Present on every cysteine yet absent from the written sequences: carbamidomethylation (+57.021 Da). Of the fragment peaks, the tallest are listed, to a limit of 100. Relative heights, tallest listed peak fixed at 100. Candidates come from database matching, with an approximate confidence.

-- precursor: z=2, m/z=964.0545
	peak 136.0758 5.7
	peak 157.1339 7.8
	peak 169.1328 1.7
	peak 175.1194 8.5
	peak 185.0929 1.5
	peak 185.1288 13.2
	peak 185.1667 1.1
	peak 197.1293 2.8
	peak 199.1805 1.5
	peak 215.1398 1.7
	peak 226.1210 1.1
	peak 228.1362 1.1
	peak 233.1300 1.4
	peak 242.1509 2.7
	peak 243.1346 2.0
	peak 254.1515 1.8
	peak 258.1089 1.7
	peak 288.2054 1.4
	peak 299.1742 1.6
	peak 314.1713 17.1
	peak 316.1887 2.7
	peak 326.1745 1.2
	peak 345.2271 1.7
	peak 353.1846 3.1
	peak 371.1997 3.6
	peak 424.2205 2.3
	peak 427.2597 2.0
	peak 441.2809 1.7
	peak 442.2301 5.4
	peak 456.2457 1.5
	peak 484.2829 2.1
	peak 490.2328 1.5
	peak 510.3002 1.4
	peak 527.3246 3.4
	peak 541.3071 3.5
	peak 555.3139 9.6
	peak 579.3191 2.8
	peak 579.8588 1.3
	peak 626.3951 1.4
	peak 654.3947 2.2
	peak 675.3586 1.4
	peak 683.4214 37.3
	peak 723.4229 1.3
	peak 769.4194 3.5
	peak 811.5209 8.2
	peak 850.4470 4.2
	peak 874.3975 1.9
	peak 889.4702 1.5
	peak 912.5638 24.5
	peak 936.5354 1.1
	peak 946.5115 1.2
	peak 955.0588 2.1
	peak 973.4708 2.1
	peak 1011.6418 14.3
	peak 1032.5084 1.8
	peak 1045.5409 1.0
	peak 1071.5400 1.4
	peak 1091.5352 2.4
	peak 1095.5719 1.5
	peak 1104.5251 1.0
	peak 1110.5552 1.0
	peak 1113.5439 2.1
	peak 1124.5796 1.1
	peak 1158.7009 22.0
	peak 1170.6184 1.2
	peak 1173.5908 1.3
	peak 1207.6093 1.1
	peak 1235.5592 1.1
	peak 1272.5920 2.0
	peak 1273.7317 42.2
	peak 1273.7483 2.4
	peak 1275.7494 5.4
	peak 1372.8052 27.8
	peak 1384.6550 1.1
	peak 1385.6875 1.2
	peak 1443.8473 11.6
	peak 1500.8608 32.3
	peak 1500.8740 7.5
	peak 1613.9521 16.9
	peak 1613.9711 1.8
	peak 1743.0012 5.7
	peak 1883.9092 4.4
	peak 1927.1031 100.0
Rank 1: ALELGAVDFVTKPQLGIR (high, 99%)
Elemental formula: C88H147N23O25
Calculated monoisotopic mass: 1926.0938 Da
Cleavages seen: 14 of 17
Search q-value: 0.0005
Observed mass: 1926.094 Da
Order not fixed by the main ion series: A1-L2, P13-L15
Ions assigned:
p	1927.1031
y11	1273.7317
y6	683.4214
y14	1500.8608
y12	1372.8052
y8	912.5638
y10	1158.7009
b3	314.1713
y15	1613.9521
y9	1011.6418
b2	185.1288
y13	1443.8473
b6	555.3139
y1	175.1194
y7	811.5209
a2	157.1339
y16	1743.0012
int ELGA	371.1997
b8	769.4194
a6	527.3246
int QL	242.1509
b7	654.3947
p-18^2+	955.0588
b5	484.2829
int LE	243.1346
b4	427.2597
y3	345.2271
int LE-28	215.1398
y4-17	441.2809
int QLG	299.1742
y2	288.2054
a7	626.3951
y10^2+	579.8588
int PQ	226.1210
int GAV	228.1362

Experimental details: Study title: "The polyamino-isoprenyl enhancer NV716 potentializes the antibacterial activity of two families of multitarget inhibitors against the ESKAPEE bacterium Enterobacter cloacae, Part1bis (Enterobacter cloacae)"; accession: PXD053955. In terms of species, the sample is from Enterobacter cloacae. Recorded for this sample: strain: ATCC 23355; material: cell lysate; extract: streptavidin enrichment of click-labelled proteins. Digestion protease: trypsin. Analysis was carried out on Q Exactive Plus. The peak lists were processed by MaxQuant, which moves fragments of known charge to their 1+ m/z.